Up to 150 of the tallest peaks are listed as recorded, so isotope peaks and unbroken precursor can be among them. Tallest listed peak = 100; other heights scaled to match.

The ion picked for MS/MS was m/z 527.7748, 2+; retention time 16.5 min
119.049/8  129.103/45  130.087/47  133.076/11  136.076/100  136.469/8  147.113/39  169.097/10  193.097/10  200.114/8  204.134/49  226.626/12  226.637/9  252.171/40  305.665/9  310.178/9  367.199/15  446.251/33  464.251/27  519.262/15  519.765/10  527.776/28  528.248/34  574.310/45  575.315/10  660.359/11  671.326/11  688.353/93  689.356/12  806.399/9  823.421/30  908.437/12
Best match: (carb)-RVFQNYGK
Match confidence: fairly high
PTMs: carbamylation on the N-terminus | Molecular formula: C47H71N15O13 | Precursor mass error: -0.5 ppm | Cleavages seen: 6 of 7 | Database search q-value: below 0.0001 | Residues whose order the peaks leave open: V2-F3
Identified fragments: y1-H2O at 129.103, y1-NH3 at 130.087, imm Y at 136.076, y1 at 147.113, b1 at 200.114, y2 at 204.134, y3 at 367.199, b3 at 446.251, prec-NH3 2+ at 519.262, prec-NH3 2+ iso1 at 519.765, prec 2+ at 527.776, b4 at 574.310, b4 iso1 at 575.315, a5 at 660.359, b5-NH3 at 671.326, b5 at 688.353, b5 iso1 at 689.356, b7 at 908.437

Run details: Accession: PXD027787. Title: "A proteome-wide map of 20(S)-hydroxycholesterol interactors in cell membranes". The sample was sourced from Mus musculus. Sample details: strain: NIH3T3; material: cell lysate; extract: biotinylated 20(S)-hydroxycholesterol probe pulldown. Digestion was done with trypsin. The spectra were recorded with HCD fragmentation.